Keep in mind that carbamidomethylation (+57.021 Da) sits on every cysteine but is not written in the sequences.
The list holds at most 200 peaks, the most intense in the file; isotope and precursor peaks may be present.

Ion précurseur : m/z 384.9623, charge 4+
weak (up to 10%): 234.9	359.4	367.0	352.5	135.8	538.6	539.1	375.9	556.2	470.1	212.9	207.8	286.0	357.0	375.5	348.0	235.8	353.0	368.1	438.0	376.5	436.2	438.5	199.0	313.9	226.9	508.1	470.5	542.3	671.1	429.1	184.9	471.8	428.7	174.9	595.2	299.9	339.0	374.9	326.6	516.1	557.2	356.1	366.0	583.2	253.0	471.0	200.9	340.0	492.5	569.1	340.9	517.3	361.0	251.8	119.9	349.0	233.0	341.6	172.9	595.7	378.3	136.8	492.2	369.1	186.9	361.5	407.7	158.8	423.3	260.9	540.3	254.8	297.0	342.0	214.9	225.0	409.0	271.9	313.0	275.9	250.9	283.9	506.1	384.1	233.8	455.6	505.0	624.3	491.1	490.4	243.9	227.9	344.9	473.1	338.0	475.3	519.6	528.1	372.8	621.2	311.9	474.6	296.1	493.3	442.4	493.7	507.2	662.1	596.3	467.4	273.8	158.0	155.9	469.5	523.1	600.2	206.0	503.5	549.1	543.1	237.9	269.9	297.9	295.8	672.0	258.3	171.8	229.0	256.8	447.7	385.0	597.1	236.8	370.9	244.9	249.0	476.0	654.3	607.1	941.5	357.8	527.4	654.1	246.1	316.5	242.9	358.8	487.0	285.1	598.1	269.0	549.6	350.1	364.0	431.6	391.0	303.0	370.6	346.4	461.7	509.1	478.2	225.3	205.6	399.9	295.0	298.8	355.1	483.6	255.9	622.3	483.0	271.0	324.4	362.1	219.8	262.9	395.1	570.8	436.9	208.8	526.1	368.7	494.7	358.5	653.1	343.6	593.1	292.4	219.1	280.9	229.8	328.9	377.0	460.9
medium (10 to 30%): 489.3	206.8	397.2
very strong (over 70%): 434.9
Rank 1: AYIIHAGEVLTHGR (high)
Mods: none; Formula: C69H109N21O19; Monoisotopic mass: 1535.8209 Da; Precursor mass error: -0.5 ppm; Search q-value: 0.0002
Matched peaks: 434.9 (y8²⁺ or y12³⁺); 489.3 (y13³⁺); 206.8 (a2); 397.2 (y11³⁺ or y7-H2O²⁺); 234.9 (b2); 359.4 (y10³⁺); 135.8 (Imm-Y); 538.6 (y10²⁺)

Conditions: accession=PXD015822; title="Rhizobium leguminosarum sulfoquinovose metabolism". The sample comes from Rhizobium cf. leguminosarum. Recorded for this sample: material: whole cell lysate; treatment: sulfoquinovose. Protease for the digest: trypsin. Mass spectrometer: LTQ Orbitrap Elite. Fragmentation method: CID. Fragment m/z values are accurate only to about 0.5.